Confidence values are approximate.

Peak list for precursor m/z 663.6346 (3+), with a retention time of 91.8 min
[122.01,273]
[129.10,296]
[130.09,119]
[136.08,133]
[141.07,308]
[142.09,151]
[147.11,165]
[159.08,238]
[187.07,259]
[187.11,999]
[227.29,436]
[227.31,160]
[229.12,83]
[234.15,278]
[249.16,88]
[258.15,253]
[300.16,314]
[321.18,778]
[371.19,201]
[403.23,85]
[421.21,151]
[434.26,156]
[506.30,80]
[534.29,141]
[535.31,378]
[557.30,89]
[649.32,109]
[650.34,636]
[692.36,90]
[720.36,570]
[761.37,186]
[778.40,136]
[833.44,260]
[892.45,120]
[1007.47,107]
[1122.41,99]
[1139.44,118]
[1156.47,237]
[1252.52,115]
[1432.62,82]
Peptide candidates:
#1 ADLAK[Carboxymethyl]YIC[Methylthio]DNQDTISSK - 75%
Ions assigned:
y1-H2O	129.10
y1-NH3	130.09
immonium Y	136.08
y1	147.11
a2	159.08
b2	187.07
int(DL)	229.12
y2	234.15
int(AK[Carboxymethyl])	258.15
b3	300.16
y3	321.18
b4	371.19
int(AK[Carboxymethyl]Y)	421.21
y4	434.26
int(LAK[Carboxymethyl]Y)	534.29
y5	535.31
b5	557.30
y6	650.34
a6	692.36
b6	720.36
y7-NH3	761.37
y7	778.40
b7	833.44
y8	892.45
y9	1007.47
y10-NH3	1139.44
y10	1156.47
y11-NH3	1252.52
y12	1432.62

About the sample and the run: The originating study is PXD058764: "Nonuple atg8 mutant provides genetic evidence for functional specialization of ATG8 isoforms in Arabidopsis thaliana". The sample analysed here came from Arabidopsis thaliana. Conditions of this sample: strain: Col-0; material: seedlings, 7-day-old; extract: streptavidin pull-down of biotinylated proteins, on-bead trypsin digest. The proteins were cleaved with trypsin. The instrument was Orbitrap Exploris 480, and the fragmentation method was HCD.